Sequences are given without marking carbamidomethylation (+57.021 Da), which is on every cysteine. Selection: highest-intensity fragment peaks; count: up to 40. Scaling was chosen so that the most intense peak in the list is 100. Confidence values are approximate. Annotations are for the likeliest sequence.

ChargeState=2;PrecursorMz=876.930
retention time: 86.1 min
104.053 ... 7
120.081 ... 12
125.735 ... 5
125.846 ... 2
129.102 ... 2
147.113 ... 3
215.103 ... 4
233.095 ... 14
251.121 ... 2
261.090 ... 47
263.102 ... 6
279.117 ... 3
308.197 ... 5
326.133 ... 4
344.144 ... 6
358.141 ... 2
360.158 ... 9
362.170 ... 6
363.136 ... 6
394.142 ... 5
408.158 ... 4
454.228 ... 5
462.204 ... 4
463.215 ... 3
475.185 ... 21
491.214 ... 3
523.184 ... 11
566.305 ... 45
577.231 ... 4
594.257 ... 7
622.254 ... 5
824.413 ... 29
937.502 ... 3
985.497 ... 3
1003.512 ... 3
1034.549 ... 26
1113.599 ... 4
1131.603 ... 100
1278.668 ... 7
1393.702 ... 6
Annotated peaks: {"147.113": "y1", "454.228": "y4", "824.413": "y8", "937.502": "y9", "1034.549": "y10", "1131.603": "y11", "566.305": "y11^2+", "1278.668": "y12", "1393.702": "y13", "261.090": "b2", "360.158": "b3", "475.185": "b4", "622.254": "b5", "129.102": "y1-18", "1113.599": "y11-18", "233.095": "a2", "594.257": "a5", "215.103": "VD internal", "263.102": "DF internal", "308.197": "PPL internal", "326.133": "EVD-18 internal", "344.144": "EVD internal", "362.170": "VDF internal", "491.214": "EVDF internal", "104.053": "imm. M", "120.081": "imm. F"}
Candidates:
- MEVDFPPLPSSVSGYK	secure
Theoretical neutral mass: 1751.8440 Da | Intensity explained: 87% | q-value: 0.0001 | Residues the ladder does not order: M1-E2, P9-V12, S13-Y15

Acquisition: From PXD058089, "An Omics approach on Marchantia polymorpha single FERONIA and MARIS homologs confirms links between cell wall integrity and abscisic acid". The sample was sourced from Marchantia polymorpha. Sample conditions: run type: fraction series; material: thallus with rhizoids; pooled conditions: Tak-1, Tak-2, Mpfer-1, Mpmri-1; extract: strong cation exchange fractionation; fraction: SCX fraction 5. Proteins were subjected to digestion with trypsin. Recorded with HCD fragmentation (instrument: Q Exactive Plus).